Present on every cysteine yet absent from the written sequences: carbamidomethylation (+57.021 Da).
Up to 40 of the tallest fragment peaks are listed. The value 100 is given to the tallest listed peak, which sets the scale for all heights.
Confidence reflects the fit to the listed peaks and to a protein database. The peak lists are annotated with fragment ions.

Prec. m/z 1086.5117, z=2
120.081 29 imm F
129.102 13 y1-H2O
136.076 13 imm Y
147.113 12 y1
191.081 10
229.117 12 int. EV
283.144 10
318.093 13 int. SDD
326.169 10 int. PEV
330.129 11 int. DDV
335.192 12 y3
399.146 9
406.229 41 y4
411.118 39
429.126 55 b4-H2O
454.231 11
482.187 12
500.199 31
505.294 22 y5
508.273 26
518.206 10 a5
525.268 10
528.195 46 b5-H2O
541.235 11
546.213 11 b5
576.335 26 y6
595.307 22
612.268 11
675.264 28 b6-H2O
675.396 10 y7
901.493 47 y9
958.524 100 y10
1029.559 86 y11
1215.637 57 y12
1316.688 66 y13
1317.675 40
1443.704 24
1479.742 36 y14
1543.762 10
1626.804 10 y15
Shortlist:
1) ESDDVFYTWAGPEVAVASTK: very high
Modified residues: none; Formula: C98H142N22O34; Calculated monoisotopic mass: 2171.0059 Da; Protein match: Glutamine--fructose-6-phosphate aminotransferase [isomerizing] (glmS, Q18CK9); Neutral mass: 2171.009 Da; Residues whose order the peaks leave open: E1-V5, P12-E13, S18-T19

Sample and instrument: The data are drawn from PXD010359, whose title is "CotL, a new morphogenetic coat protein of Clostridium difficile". Taxonomy: Clostridioides difficile 630. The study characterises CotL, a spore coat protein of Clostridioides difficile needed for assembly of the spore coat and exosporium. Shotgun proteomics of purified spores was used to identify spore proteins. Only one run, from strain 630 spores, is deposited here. Spore protein pellets in 8 M urea/100 mM NH4HCO3, sonicated, reduced (TCEP), alkylated (iodoacetamide), digested with Lys-C then trypsin, C18 desalted; nLC-1000 coupled to Q Exactive HF, DDA. Sample details: strain: 630; material: spores; extract: total spore proteins, urea 8 M. For digestion, trypsin was used. Fragmentation: HCD; instrument: Q Exactive HF.